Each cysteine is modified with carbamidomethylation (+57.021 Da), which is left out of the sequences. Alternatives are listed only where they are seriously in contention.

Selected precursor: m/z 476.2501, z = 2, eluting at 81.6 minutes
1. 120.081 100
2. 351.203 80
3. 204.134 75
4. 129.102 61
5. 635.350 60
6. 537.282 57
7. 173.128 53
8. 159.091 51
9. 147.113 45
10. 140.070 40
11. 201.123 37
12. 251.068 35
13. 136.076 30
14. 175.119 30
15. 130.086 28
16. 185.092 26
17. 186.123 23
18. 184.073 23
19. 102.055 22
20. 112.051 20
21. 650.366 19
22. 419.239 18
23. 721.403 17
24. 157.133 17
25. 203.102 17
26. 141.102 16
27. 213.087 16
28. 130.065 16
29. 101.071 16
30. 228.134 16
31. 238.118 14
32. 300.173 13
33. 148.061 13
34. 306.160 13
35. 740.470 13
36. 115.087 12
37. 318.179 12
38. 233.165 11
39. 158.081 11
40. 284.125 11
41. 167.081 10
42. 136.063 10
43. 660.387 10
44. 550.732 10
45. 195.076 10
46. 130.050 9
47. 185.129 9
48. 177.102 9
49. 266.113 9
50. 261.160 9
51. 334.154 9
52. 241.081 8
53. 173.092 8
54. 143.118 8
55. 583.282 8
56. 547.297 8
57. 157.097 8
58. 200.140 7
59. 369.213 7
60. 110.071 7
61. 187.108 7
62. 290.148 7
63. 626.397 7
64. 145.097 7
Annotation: 147.113 [y1 +K] | 204.134 [y2 +G] | 351.203 [y3 +F] | 537.282 [y4 +W] | 650.366 [y5 +L] | 721.403 [y6 +A] | 129.102 [y1-H2O] | 130.086 [y1-NH3] | 186.123 [y2-H2O] | 187.108 [y2-NH3] | 213.087 [b2-H2O] | 284.125 [b3-H2O] | 583.282 [b5-H2O] | 102.055 [a1] | 203.102 [a2] | 120.081 [imm F] | 159.091 [imm W]
Interpretation: ETALWFGK
Certainty: 0.99
Calculated mass: 950.4862 Da
Precursor mass error: -0.5 ppm
Share of listed intensity explained: 46%
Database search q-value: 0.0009
Organism: Chlorella vulgaris
Observed mass: 950.486 Da
Residues whose order the peaks leave open: E1-T2

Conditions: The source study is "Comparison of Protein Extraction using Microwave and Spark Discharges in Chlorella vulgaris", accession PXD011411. Sample source (organism): Chlorella vulgaris. Experimental condition: material: whole cells; treatment: spark discharge; extract: pellet; time: directly processed. Enzyme: trypsin. MS2 spectra: HCD, acquired on Q Exactive.